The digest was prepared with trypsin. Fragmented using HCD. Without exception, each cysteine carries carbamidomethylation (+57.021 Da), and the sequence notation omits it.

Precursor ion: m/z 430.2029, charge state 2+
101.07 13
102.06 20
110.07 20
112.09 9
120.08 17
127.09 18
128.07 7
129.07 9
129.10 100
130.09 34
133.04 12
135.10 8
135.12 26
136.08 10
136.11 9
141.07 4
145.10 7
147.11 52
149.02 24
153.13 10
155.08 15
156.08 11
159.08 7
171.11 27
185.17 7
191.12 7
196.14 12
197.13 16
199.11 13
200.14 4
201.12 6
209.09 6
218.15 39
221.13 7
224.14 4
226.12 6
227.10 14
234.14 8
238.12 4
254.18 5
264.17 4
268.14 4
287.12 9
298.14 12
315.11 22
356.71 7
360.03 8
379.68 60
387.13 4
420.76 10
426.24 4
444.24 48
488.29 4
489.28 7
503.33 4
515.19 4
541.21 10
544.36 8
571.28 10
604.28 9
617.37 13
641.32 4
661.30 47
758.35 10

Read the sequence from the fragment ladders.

The precursor appears at m/z 430.2029 with charge 2+; its neutral mass is 858.391 Da.

y ladder (C-terminus first), start = water + proton (19.018):
y1 147.11: +128.09 = K
y2 218.15: +71.04 = A
y4 444.24: +226.09 = maybe E + P; order not shown
y5 604.28: +160.04 = C(+57.02)
y6 661.30: +57.02 = G
y7 758.35: +97.05 = P
Step from the final y ion to the whole peptide (MH+): 101.05 = T

That gives TPGC[gap 226.09]AK; these steps do not settle the rest.

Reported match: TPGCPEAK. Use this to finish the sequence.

Gap 226.09 -> PE (226.095)
Total: 858.391 Da calculated, 858.391 Da from the precursor.

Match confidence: very high, 99%
Peaks accounted for: {"129.10": "y(1)-18", "379.68": "y(7)^2", "147.11": "y(1)", "444.24": "y(4)", "661.30": "y(6)", "218.15": "y(2)", "130.09": "y(1)-17", "171.11": "a(2)", "315.11": "internal-PGC", "102.06": "imm(E)", "199.11": "b(2)", "298.14": "internal-PEA", "133.04": "imm(C(cam))", "758.35": "y(7)", "541.21": "internal-PGCPE", "604.28": "y(5)", "201.12": "y(2)-17", "387.13": "internal-CPE", "238.12": "b(3)-18", "426.24": "y(4)-18", "200.14": "y(2)-18"}